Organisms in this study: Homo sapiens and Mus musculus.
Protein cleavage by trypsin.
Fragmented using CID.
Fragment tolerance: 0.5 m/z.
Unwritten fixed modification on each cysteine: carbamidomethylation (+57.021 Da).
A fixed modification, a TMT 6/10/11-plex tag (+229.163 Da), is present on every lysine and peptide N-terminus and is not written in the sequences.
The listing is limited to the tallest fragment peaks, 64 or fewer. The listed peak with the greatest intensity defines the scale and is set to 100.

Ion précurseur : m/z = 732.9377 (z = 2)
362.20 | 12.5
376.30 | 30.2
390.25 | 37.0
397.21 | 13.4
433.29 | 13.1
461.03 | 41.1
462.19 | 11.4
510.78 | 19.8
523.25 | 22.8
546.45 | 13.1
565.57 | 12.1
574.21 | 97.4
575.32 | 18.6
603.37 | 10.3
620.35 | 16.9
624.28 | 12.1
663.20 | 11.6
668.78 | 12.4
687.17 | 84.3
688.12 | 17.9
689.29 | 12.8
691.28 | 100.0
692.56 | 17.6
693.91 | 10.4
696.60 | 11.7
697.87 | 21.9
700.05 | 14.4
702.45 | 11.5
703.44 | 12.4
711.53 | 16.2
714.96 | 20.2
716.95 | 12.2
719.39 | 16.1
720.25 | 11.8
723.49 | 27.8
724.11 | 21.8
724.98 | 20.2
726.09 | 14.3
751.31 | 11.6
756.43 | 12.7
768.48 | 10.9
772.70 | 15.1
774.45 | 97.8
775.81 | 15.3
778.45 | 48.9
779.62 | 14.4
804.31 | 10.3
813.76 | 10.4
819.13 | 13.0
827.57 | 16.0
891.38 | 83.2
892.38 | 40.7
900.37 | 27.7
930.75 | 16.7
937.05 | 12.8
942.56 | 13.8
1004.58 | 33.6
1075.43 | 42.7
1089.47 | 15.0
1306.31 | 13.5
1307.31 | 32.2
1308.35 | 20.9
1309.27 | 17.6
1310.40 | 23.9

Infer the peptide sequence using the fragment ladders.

The 2+ precursor ion, m/z 732.9377, has neutral mass 1463.861 Da.

y ladder as read from the C-terminus, with water plus a proton (19.018) as the base:
y1 376.30: +357.28 = K(+229.16)
y2 523.25: +146.95 = F
y4 691.28: +168.03 = a gap that may be A + P (this step gives no order)
y5 778.45: +87.17 = S
y6 891.38: +112.93 = L/I
y7 1004.58: +113.20 = L/I
y8 1075.43: +70.85 = A
Beyond the last y ion, up to the whole peptide (MH+): 389.44 = C(+57.02) with the terminal +229.16

Stepping through the b ions from the N-terminus, beginning from a proton (1.007):
b1 390.25: +389.24 = C(+57.02) with the terminal +229.16
b2 461.03: +70.78 = A
b3 574.21: +113.18 = L/I
b4 687.17: +112.96 = L/I
b5 774.45: +87.28 = S
b7 942.56: +168.11 = a gap that may be A + P (this step gives no order)
b8 1089.47: +146.91 = F
Last b ion to MH+ minus water: 357.39 = K(+229.16)

Together the steps give CALLS<gap 168.11>FK, with each open stretch written as its mass. Any L could be I.

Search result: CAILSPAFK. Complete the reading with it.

Gap 168.11 -> PA (168.090)
The whole peptide comes to 1463.858 Da, against 1463.861 measured.

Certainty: near certain, 99%
Fragment ions:
y1	376.30
y2	523.25
y4	691.28
y5	778.45
y6	891.38
y7	1004.58
y8	1075.43
b1	390.25
b2	461.03
b3	574.21
b4	687.17
b5	774.45
b7	942.56
b8	1089.47
b5-H2O	756.43
a1	362.20
a2	433.29
precursor-H2O(2+)	724.11
b2 iso1	462.19
b3 iso1	575.32
b4 iso1	688.12
y5 iso1	779.62
y6 iso1	892.38